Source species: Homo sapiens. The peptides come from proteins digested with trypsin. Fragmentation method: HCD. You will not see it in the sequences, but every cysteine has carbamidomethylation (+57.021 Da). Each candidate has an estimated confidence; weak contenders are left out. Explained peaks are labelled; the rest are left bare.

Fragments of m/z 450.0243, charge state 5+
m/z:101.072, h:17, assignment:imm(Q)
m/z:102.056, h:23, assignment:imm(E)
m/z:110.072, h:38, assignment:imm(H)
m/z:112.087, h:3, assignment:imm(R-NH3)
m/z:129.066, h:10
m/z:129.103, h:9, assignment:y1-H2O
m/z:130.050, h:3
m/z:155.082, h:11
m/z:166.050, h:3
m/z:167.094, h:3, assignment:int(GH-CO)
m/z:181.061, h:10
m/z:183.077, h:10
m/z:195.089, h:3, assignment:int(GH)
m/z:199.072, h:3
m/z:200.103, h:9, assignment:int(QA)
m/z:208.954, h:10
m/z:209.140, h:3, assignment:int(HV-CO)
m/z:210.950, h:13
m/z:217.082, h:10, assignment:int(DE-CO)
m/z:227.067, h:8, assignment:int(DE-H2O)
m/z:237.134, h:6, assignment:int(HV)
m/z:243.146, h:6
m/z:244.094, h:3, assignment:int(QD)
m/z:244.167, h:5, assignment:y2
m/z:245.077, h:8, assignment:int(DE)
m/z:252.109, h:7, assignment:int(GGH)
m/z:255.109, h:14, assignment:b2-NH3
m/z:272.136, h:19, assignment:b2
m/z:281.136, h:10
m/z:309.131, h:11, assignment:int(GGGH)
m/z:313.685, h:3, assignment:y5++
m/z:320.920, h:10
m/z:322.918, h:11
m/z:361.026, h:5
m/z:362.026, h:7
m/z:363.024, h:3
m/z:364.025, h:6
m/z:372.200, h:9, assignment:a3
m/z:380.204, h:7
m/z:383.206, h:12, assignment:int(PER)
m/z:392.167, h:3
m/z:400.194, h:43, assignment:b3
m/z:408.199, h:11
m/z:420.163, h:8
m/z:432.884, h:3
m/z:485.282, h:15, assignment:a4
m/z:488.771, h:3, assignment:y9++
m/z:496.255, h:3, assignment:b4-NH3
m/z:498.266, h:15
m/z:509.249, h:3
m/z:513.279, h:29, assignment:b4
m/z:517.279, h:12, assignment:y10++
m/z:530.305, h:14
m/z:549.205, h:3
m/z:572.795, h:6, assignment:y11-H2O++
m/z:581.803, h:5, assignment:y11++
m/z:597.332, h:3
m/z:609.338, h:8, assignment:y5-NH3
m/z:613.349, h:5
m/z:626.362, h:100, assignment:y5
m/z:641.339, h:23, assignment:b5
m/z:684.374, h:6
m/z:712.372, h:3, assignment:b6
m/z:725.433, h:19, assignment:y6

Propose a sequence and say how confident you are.
1) DRQLQAQDEEGGGHVPERPK, probability 0.99